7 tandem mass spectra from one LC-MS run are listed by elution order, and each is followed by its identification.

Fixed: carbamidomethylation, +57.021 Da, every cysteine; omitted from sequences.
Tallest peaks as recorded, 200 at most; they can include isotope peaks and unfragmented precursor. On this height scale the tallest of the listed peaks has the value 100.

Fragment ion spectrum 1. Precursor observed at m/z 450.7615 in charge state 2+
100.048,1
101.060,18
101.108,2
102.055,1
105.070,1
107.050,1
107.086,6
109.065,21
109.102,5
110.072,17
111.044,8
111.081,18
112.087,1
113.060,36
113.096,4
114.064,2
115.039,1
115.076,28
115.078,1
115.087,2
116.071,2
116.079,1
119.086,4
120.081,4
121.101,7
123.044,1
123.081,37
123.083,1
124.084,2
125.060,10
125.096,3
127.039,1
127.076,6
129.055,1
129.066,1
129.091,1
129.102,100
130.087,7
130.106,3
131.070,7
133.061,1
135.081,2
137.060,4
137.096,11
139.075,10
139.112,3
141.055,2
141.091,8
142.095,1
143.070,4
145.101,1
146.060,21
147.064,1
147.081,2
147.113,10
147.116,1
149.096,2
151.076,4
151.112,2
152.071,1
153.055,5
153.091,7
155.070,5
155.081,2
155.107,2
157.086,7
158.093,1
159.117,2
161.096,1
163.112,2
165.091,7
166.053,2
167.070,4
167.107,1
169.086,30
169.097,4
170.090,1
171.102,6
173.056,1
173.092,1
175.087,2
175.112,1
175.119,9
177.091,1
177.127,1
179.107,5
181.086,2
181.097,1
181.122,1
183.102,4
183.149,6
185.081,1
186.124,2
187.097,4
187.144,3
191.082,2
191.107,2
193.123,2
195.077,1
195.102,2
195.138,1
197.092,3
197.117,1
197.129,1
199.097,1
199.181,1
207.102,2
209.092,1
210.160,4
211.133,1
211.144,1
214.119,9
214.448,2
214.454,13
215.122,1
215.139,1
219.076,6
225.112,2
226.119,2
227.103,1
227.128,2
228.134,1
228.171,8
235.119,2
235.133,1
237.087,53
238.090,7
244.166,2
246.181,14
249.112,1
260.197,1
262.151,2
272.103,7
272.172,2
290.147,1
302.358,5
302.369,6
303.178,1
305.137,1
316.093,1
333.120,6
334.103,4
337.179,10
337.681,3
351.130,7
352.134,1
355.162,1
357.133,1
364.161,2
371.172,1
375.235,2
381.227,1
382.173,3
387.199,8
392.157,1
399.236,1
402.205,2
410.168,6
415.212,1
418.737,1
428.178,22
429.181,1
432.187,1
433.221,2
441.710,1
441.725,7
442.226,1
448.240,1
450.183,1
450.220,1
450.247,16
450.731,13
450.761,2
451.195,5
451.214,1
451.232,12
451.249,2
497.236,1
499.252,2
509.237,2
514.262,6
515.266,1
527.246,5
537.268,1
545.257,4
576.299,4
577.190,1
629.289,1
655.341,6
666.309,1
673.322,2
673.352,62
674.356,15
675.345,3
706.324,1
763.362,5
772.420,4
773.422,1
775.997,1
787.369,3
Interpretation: KVPGASDVK
Match probability: 0.90
Peak identities: a1 (101.108), y1-H2O (129.102), y1-NH3 (130.087), y1-H2O isotope (130.106), y1 (147.113), b2-H2O (210.160), b2-NH3 (211.144), b2 (228.171), y2 (246.181), y7++ (337.179), y7++ isotope (337.681), y4 (448.240), precursor++ (450.761), y6 (576.299), b7 (655.341), y7 (673.352), y7 isotope (674.356), y8 (772.420), y8 isotope (773.422)

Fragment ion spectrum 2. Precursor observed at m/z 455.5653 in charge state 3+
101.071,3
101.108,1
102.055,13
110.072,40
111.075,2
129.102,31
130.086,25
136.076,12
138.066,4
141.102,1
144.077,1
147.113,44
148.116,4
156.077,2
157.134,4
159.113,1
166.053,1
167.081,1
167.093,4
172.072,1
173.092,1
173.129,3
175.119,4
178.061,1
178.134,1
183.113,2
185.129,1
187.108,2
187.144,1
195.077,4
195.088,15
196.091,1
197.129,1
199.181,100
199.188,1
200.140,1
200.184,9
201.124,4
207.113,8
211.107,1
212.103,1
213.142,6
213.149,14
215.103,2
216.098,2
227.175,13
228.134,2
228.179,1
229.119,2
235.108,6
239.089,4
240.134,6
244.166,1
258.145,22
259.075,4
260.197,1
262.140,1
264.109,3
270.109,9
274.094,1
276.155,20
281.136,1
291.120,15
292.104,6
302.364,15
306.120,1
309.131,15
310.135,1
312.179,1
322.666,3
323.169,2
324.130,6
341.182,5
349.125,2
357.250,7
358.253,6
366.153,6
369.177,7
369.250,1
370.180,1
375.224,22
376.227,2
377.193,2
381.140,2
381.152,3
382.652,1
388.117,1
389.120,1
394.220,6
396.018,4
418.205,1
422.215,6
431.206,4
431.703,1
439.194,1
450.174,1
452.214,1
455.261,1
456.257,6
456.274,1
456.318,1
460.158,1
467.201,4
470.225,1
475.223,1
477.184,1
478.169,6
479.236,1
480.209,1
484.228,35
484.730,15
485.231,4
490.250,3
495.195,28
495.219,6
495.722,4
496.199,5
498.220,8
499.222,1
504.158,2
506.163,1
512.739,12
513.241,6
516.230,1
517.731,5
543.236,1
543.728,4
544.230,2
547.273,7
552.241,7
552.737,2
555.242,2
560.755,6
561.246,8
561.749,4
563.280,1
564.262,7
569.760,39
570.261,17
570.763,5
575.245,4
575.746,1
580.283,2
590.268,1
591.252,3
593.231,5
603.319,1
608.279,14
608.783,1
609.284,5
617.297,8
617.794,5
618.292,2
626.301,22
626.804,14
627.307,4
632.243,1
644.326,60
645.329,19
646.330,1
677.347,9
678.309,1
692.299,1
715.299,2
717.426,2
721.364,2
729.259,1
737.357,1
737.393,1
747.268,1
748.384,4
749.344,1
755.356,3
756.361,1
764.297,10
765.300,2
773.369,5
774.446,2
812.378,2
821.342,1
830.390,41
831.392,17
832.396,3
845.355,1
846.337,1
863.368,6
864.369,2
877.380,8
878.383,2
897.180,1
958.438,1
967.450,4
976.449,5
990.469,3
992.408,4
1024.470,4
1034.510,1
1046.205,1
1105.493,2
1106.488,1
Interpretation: IINGHGEPGDVEK
Match probability: 0.99
Peak identities: immonium K (101.108), immonium E (102.055), immonium H (110.072), immonium H isotope (111.075), y1-H2O (129.102), y1-NH3 (130.086), int. NG-CO (144.077), y1 (147.113), y1 isotope (148.116), int. GH-CO (167.093), int. NG (172.072), int. DV-CO (187.108), int. GH (195.088), int. GH isotope (196.091), a2 (199.181), int. IN-CO (200.140), a2 isotope (200.184), int. VE-CO (201.124), int. VE-H2O (211.107), int. DV (215.103), b2 (227.175), int. IN (228.134), b2 isotope (228.179), int. VE (229.119), y2-H2O (258.145), int. PGD (270.109), y2 (276.155), int. HGE-H2O (306.120), int. NGH (309.131), int. NGH isotope (310.135), y6++ (322.666), y6++ isotope (323.169), int. HGE (324.130), int. NGHG (366.153), int. PGDV (369.177), int. PGDV isotope (370.180), y3 (375.224), y3 isotope (376.227), int. GHGE (381.152), int. INGH (422.215), y9-H2O++ (475.223), y9++ (484.228), y9++ isotope (484.730), y9++ 2nd isotope (485.231), y4 (490.250), int. PGDVE (498.220), int. PGDVE isotope (499.222), y10++ (512.739), y10++ isotope (513.241), y5 (547.273), y11-H2O++ (560.755), y11-NH3++ (561.246), y11-NH3++ isotope (561.749), y11++ (569.760), y11++ isotope (570.261), y11++ 2nd isotope (570.763), y12-H2O++ (617.297), y12-H2O++ isotope (617.794), y12-H2O++ 2nd isotope (618.292), y12++ (626.301), y12++ isotope (626.804), y12++ 2nd isotope (627.307), y6 (644.326), y6 isotope (645.329), y6 2nd isotope (646.330), b7 (721.364), y7-H2O (755.356), y7-H2O isotope (756.361), y7 (773.369), y8-H2O (812.378), y8 (830.390), y8 isotope (831.392), y8 2nd isotope (832.396), y9 (967.450), b10 (990.469), y10 (1024.470)

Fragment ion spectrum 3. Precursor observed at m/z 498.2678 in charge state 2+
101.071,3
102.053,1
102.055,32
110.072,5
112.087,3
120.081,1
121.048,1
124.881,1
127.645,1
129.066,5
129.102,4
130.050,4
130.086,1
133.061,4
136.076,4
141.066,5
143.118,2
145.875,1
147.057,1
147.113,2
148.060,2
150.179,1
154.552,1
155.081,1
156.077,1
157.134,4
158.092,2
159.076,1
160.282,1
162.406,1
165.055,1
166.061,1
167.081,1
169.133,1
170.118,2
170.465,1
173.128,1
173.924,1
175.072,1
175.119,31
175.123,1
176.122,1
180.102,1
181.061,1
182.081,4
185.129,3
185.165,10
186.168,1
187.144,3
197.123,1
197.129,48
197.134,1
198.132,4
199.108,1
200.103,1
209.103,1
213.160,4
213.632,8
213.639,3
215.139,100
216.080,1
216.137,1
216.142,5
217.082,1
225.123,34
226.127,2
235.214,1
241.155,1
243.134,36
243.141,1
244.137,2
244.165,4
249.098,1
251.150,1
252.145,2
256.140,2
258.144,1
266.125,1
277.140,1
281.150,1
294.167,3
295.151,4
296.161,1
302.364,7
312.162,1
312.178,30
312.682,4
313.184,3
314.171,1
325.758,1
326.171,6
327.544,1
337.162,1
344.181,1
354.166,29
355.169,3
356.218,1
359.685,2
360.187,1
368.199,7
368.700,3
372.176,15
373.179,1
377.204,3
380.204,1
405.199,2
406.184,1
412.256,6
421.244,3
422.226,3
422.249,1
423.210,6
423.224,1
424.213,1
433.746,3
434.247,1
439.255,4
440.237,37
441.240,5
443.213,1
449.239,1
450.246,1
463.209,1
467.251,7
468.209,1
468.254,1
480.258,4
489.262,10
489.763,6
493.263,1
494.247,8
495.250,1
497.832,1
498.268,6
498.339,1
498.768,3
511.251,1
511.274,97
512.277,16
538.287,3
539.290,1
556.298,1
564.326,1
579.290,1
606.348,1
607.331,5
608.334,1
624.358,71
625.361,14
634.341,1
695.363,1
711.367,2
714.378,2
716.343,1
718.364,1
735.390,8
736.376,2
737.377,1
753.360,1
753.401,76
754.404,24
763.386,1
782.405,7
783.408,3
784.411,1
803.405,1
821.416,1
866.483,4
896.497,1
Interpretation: ELELAQHR
Match probability: 0.99
Peak identities: immonium Q (101.071), a1 (102.055), immonium H (110.072), immonium R-NH3 (112.087), int. LA-CO (157.134), y1-NH3 (158.092), y1 (175.119), y1 isotope (176.122), int. LA (185.129), int. AQ (200.103), a2 (215.139), a2 isotope (216.142), b2-H2O (225.123), b2-H2O isotope (226.127), b2 (243.134), b2 isotope (244.137), y4++ (256.140), int. QH (266.125), y2-H2O (294.167), y2-NH3 (295.151), int. ELA-H2O (296.161), y2 (312.178), y2 isotope (313.184), int. ELA (314.171), int. AQH (337.162), a3 (344.181), b3-H2O (354.166), b3-H2O isotope (355.169), int. LEL (356.218), y6-H2O++ (368.199), y6-H2O++ isotope (368.700), b3 (372.176), b3 isotope (373.179), y6++ (377.204), y3-H2O (422.226), y3-NH3 (423.210), y3-NH3 isotope (424.213), y7++ (433.746), y7++ isotope (434.247), y3 (440.237), y3 isotope (441.240), int. LAQH (450.246), b4-H2O (467.251), b4-H2O isotope (468.254), precursor-H2O++ (489.262), precursor-H2O++ isotope (489.763), y4-H2O (493.263), y4-NH3 (494.247), y4-NH3 isotope (495.250), precursor++ (498.268), precursor++ isotope (498.768), y4 (511.274), y4 isotope (512.277), b5-H2O (538.287), b5-H2O isotope (539.290), b5 (556.298), y5-NH3 (607.331), y5-NH3 isotope (608.334), y5 (624.358), y5 isotope (625.361), y6-H2O (735.390), y6-NH3 (736.376), y6-NH3 isotope (737.377), y6 (753.401), y6 isotope (754.404), b7-H2O (803.405), b7 (821.416), y7 (866.483)

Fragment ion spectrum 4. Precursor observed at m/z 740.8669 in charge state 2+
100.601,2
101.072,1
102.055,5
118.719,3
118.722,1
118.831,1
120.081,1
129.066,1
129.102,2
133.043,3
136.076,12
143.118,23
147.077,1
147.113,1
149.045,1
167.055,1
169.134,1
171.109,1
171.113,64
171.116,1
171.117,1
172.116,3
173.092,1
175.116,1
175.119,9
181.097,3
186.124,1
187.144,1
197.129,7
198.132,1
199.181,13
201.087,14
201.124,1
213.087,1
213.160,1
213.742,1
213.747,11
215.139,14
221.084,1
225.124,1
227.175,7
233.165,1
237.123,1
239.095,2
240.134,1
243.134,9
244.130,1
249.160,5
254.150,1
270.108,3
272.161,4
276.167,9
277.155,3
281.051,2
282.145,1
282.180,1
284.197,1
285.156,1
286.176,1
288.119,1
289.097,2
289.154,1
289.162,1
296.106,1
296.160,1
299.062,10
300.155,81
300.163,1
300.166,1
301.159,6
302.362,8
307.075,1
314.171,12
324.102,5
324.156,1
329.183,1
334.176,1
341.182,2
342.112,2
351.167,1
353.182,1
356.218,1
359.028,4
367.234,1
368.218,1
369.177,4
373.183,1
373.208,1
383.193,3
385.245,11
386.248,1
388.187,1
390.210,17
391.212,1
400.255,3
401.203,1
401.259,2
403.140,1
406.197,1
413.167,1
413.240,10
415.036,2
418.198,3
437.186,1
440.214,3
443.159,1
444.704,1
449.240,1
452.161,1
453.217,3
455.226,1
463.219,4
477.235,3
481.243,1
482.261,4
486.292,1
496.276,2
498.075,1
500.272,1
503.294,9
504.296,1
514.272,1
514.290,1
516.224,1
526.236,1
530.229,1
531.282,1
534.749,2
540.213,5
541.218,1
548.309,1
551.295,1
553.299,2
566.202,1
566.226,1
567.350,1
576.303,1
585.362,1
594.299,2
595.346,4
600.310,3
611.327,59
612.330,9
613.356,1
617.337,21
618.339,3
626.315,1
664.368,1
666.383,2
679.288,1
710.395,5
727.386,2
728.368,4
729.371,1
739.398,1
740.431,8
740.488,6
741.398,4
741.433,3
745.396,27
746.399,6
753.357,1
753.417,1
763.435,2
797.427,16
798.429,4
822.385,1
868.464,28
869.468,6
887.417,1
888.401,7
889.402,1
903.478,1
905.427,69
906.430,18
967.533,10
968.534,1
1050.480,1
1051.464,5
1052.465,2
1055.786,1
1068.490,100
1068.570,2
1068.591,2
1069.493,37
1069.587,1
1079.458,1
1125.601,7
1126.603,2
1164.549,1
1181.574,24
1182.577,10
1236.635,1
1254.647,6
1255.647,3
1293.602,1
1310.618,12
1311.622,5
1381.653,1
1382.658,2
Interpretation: VAEIYCQNLNTR
Match probability: 0.99
Peak identities: immonium Q (101.072), immonium E (102.055), immonium C(cam) (133.043), immonium Y (136.076), a2 (143.118), b2 (171.113), b2 isotope (172.116), int. AE-CO (173.092), y1 (175.119), int. AE (201.087), int. EI-CO (215.139), int. EI-H2O (225.124), int. EI (243.134), int. IY-CO (249.160), a3 (272.161), y2 (276.167), int. IY (277.155), b3-H2O (282.145), int. CQ (289.097), int. YC-CO (296.106), int. AEI-H2O (296.160), b3 (300.155), b3 isotope (301.159), int. AEI (314.171), int. YC (324.102), int. LNT (329.183), y3-NH3 (373.183), a4 (385.245), a4 isotope (386.248), int. EIY-H2O (388.187), y3 (390.210), y3 isotope (391.212), int. CQN (403.140), int. EIY (406.197), b4 (413.240), int. IYC (437.186), y7-NH3++ (444.704), int. YCQ (452.161), y7++ (453.217), int. AEIY (477.235), y4 (503.294), y4 isotope (504.296), int. CQNL (516.224), y8-NH3++ (526.236), y8++ (534.749), a5 (548.309), int. YCQN (566.202), int. EIYC (566.226), b5 (576.303), y5-NH3 (600.310), y5 (617.337), y5 isotope (618.339), y6-H2O (727.386), y6-NH3 (728.368), y6-NH3 isotope (729.371), y6 (745.396), y6 isotope (746.399), y7-H2O (887.417), y7-NH3 (888.401), y7-NH3 isotope (889.402), y7 (905.427), y7 isotope (906.430), y8-H2O (1050.480), y8-NH3 (1051.464), y8-NH3 isotope (1052.465), y8 (1068.490), y8 isotope (1069.493), y9-NH3 (1164.549), y9 (1181.574), y9 isotope (1182.577), y10-NH3 (1293.602), y10 (1310.618), y10 isotope (1311.622), y11 (1381.653)
Probable co-eluting peptide: LIEGTVASVPPQGGR, charge 2, m/z 740.91; its peaks: b2 (227.175), y3 (289.162), b3 (356.218), y5 (514.272), b5 (514.290), y6 (611.327), b6 (613.356), y7 (710.395), y8 (797.427), y9 (868.464), y10 (967.533), y12 (1125.601), y13 (1254.647)

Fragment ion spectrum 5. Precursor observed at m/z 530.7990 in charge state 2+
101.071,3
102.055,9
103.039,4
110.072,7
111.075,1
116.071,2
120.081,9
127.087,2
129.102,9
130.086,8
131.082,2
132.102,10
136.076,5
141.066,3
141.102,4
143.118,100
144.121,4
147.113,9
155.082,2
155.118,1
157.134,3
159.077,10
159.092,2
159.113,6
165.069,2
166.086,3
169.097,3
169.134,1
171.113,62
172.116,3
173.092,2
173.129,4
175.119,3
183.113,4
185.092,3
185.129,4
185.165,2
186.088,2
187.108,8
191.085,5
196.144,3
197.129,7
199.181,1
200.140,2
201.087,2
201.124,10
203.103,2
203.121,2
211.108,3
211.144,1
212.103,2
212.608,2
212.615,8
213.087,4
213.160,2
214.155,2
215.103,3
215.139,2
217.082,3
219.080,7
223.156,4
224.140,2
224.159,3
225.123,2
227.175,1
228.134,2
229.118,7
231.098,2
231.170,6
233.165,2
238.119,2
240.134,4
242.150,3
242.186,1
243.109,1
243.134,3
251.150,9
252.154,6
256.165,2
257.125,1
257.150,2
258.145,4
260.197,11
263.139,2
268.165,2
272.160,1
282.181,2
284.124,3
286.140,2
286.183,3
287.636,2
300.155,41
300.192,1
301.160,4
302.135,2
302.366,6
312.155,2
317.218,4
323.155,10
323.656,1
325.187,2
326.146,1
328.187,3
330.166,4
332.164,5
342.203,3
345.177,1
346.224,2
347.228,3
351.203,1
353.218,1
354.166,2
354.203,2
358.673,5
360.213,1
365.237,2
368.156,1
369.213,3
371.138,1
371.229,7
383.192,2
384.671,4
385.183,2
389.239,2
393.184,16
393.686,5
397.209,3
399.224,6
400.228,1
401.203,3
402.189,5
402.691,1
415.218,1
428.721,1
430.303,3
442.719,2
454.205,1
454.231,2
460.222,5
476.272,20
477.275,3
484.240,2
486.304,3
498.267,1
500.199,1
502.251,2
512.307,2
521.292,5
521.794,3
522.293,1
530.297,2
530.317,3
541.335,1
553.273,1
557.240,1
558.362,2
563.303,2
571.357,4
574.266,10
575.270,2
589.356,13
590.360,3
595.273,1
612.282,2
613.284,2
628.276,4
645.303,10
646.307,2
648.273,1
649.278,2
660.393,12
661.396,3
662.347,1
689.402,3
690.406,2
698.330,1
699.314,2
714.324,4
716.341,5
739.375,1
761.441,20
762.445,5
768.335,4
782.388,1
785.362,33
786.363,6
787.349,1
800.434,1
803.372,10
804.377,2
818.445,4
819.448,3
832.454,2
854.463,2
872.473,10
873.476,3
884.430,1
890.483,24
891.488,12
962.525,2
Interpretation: GIETAISELK
Match probability: 0.99
Peak identities: immonium E (102.055), y1-H2O (129.102), y1-NH3 (130.086), a2 (143.118), a2 isotope (144.121), y1 (147.113), int. TA-H2O (155.082), int. AI-CO (157.134), b2 (171.113), b2 isotope (172.116), int. TA (173.092), int. IS-CO (173.129), int. IS-H2O (183.113), int. AI (185.129), int. IS (201.124), int. ET-CO (203.103), int. ET-H2O (213.087), int. IE-CO (215.139), int. SE (217.082), int. IE-H2O (225.123), int. ET (231.098), y2-H2O (242.186), int. IE (243.134), y2 (260.197), a3 (272.160), int. ETA-H2O (284.124), b3 (300.155), b3 isotope (301.160), int. ETA (302.135), int. ISE-H2O (312.155), int. ISE (330.166), y3-H2O (371.229), b4-H2O (383.192), y3 (389.239), b4 (401.203), int. IETA (415.218), b5-H2O (454.231), y4 (476.272), y4 isotope (477.275), y5 (589.356), y5 isotope (590.360), y6 (660.393), y6 isotope (661.396), y7 (761.441), y7 isotope (762.445), y8-H2O (872.473), y8-H2O isotope (873.476), y8 (890.483), y8 isotope (891.488)

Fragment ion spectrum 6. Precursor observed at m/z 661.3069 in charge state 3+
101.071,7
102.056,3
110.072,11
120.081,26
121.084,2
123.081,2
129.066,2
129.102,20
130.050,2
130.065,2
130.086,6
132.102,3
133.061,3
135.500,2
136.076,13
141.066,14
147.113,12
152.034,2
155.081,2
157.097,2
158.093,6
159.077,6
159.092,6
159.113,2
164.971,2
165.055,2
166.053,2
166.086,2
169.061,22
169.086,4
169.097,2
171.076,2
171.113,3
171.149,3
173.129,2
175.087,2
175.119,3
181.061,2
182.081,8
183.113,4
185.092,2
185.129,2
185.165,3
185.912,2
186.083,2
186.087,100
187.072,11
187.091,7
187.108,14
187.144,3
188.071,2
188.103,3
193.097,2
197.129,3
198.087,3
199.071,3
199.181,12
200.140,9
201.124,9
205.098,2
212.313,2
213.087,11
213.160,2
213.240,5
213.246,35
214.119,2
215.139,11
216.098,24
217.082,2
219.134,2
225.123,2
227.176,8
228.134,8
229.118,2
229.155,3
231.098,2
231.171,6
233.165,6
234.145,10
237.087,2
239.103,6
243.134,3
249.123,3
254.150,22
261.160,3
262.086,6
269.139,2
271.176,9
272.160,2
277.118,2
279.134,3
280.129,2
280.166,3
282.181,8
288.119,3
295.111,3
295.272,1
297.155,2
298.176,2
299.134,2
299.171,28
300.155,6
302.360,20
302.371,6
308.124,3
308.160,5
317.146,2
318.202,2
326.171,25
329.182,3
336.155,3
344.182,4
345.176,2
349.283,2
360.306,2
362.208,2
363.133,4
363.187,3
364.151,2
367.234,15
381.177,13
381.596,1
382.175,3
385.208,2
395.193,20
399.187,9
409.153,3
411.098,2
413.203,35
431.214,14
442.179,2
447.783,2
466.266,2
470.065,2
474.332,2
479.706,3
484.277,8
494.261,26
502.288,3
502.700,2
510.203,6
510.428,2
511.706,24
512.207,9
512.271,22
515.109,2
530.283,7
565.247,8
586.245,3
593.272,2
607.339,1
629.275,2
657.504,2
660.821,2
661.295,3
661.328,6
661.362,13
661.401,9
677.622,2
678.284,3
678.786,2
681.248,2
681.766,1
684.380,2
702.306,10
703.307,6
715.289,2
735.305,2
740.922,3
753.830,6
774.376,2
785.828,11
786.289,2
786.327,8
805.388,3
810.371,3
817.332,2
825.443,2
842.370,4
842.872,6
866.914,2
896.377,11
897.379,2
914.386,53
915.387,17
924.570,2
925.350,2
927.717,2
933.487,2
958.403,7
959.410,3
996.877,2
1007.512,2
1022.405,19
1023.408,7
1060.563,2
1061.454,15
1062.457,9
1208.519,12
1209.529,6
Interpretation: ANIITNM[Oxidation]FFPDHSDESK
Match probability: 0.99
Peak identities: immonium E (102.056), immonium H (110.072), immonium F (120.081), immonium F isotope (121.084), y1-H2O (129.102), y1-NH3 (130.086), y1 (147.113), a2 (158.093), b2-NH3 (169.061), b2 (186.087), b2 isotope (187.091), y4-NH3++ (231.098), y2 (234.145), a3 (271.176), b3 (299.171), int. ITN (329.182), y3-H2O (345.176), int. TNM[Oxidation] (363.133), y3 (363.187), int. NM[Oxidation]F (409.153), int. M[Oxidation]FF (442.179), int. TNM[Oxidation]F (510.203), y5 (565.247), y11++ (678.284), y11++ isotope (678.786), int. PDHSDE (681.248), y6 (702.306), y12-CH4SO++ (703.307), y12++ (735.305), y13-CH4SO++ (753.830), b7 (774.376), y13++ (785.828), y13++ isotope (786.327), y14-CH4SO++ (810.371), y7 (817.332), y14++ (842.370), y14++ isotope (842.872), y8-H2O (896.377), y8-H2O isotope (897.379), y8 (914.386), y8 isotope (915.387), y9 (1061.454), y9 isotope (1062.457), y10 (1208.519), y10 isotope (1209.529)

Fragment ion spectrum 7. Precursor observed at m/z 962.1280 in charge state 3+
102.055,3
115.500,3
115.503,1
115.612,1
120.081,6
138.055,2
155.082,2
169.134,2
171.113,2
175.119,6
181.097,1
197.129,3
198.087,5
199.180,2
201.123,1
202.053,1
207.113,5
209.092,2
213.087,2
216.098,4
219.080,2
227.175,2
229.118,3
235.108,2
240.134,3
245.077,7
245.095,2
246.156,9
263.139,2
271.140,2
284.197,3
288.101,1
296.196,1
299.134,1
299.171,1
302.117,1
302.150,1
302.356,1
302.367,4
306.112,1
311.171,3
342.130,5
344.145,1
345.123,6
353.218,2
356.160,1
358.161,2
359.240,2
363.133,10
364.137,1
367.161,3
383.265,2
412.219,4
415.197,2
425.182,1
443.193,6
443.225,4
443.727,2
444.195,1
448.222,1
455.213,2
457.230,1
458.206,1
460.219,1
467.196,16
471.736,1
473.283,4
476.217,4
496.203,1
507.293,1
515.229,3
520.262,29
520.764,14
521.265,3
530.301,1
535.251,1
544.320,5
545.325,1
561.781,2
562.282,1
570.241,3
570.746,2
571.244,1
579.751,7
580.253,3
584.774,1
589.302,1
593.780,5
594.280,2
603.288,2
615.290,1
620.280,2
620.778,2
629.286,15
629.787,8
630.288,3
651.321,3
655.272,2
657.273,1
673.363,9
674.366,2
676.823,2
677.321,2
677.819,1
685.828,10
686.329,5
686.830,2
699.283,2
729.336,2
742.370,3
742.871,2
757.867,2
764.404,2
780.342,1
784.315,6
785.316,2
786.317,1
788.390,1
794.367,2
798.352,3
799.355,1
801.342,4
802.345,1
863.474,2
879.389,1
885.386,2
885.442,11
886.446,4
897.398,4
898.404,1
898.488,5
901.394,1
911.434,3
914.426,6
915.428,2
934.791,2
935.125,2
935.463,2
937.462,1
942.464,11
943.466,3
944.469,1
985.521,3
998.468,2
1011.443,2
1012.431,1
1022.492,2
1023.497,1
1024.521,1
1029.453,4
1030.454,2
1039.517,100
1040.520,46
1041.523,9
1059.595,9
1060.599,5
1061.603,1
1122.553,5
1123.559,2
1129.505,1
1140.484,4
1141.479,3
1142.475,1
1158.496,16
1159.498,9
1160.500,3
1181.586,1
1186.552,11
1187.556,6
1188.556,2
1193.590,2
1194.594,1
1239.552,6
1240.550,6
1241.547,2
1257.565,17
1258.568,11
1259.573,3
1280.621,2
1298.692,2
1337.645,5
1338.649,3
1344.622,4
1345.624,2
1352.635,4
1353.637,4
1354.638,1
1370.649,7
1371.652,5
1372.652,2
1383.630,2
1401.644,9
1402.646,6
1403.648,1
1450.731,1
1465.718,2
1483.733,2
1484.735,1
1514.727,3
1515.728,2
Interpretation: QPFSPDELDEVIIGSAM[Oxidation]PGPDEANIAR
Match probability: 0.99
Peak identities: immonium E (102.055), immonium F (120.081), int. PG (155.082), int. IG (171.113), y1 (175.119), int. GSA-H2O (198.087), int. II-CO (199.180), int. LD-CO (201.123), int. FS-CO (207.113), b2-NH3 (209.092), int. PD (213.087), int. GSA (216.098), int. AM[Oxidation] (219.080), int. II (227.175), int. LD (229.118), int. FS (235.108), int. DE (245.077), int. M[Oxidation]P (245.095), y2 (246.156), int. IIG (284.197), int. SAM[Oxidation]-H2O (288.101), int. ANI (299.171), int. M[Oxidation]PG (302.117), int. SAM[Oxidation] (306.112), int. PDE (342.130), int. DEV (344.145), b3-NH3 (356.160), int. DEL (358.161), y3 (359.240), int. GSAM[Oxidation] (363.133), int. GSAM[Oxidation] isotope (364.137), int. PGPD (367.161), int. VIIG (383.265), b4-NH3 (443.193), y8++ (443.225), y8++ isotope (443.727), b4-NH3 isotope (444.195), int. PDEL (455.213), int. LDEV (457.230), b4 (460.219), y9++ (471.736), y4 (473.283), int. PGPDE (496.203), y10++ (520.262), y10++ isotope (520.764), y10++ 2nd isotope (521.265), y5 (544.320), y5 isotope (545.325), y11-CH4SO++ (561.781), y11-CH4SO++ isotope (562.282), int. PDELD (570.241), int. PDELD isotope (571.244), y11-H2O++ (584.774), y11++ (593.780), y11++ isotope (594.280), b6-NH3 (655.272), y6 (673.363), y6 isotope (674.366), int. PDELDE (699.283), y15++ (757.867), b7-NH3 (784.315), b7-NH3 isotope (785.316), b7-NH3 2nd isotope (786.317), y7 (788.390), b7 (801.342), b7 isotope (802.345), y8 (885.442), y8 isotope (886.446), b8-NH3 (897.398), b8-NH3 isotope (898.404), b8 (914.426), b8 isotope (915.428), y9 (942.464), y9 isotope (943.466), y9 2nd isotope (944.469), b9-H2O (1011.443), b9-NH3 (1012.431), y10-NH3 (1022.492), y10-NH3 isotope (1023.497), b9 (1029.453), b9 isotope (1030.454), y10 (1039.517), y10 isotope (1040.520), y10 2nd isotope (1041.523), y11-CH4SO (1122.553), y11-CH4SO isotope (1123.559), b10-H2O (1140.484), b10-H2O isotope (1141.479), b10-H2O 2nd isotope (1142.475), b10 (1158.496), b10 isotope (1159.498), b10 2nd isotope (1160.500), y11 (1186.552), y11 isotope (1187.556), y11 2nd isotope (1188.556), y12-CH4SO (1193.590), y12-CH4SO isotope (1194.594), b11-H2O (1239.552), b11-H2O isotope (1240.550), b11-H2O 2nd isotope (1241.547), b11 (1257.565), b11 isotope (1258.568), b11 2nd isotope (1259.573), y13-CH4SO (1280.621), y14-CH4SO (1337.645), y14-CH4SO isotope (1338.649), y13 (1344.622), y13 isotope (1345.624), b12-H2O (1352.635), b12-H2O isotope (1353.637), b12-H2O 2nd isotope (1354.638), b12 (1370.649), b12 isotope (1371.652), b12 2nd isotope (1372.652), y14-H2O (1383.630), y14 (1401.644), y14 isotope (1402.646), y14 2nd isotope (1403.648), y15-CH4SO (1450.731), b13-H2O (1465.718), b13 (1483.733), b13 isotope (1484.735), y15 (1514.727), y15 isotope (1515.728)

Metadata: Organism(s): Legionella pneumophila. The proteins had been digested by trypsin. Acquisition: HCD on Q Exactive.